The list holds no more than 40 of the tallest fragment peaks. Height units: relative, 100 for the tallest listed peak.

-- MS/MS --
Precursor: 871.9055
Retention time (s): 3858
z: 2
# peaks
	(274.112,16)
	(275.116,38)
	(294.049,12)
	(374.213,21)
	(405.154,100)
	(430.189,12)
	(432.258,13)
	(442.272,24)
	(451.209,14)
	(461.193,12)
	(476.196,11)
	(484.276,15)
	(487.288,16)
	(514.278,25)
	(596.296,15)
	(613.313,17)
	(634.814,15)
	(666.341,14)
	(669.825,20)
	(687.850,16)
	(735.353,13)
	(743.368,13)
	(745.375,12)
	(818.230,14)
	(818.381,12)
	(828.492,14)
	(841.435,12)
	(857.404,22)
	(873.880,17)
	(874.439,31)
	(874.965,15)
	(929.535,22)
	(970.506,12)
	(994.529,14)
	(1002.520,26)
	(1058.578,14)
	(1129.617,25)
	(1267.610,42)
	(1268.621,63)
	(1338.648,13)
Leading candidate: SWMAPEALNFSFSQK
Reliability: 0.99
Other contenders: none
Mods: none | Precursor mass error: -9.7 ppm | Intensity explained: 41% | Precursor neutral mass: 1741.796 Da
Peak annotations:
274.112  b2
405.154  b3
476.196  b4
596.296  y5
669.825  y12^2+
735.353  y13^2+
743.368  y6
857.404  y7
970.506  y8
1267.610  y11
1268.621  y11 M+1
1338.648  y12

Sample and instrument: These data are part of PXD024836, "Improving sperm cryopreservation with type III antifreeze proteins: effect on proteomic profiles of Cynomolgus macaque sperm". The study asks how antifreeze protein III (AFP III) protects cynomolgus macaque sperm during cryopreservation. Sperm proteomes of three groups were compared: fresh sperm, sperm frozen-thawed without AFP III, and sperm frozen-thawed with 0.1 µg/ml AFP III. Sample details: organism: Macaca fascicularis; material: sperm. The proteins underwent trypsin digestion. Acquired on timsTOF Pro.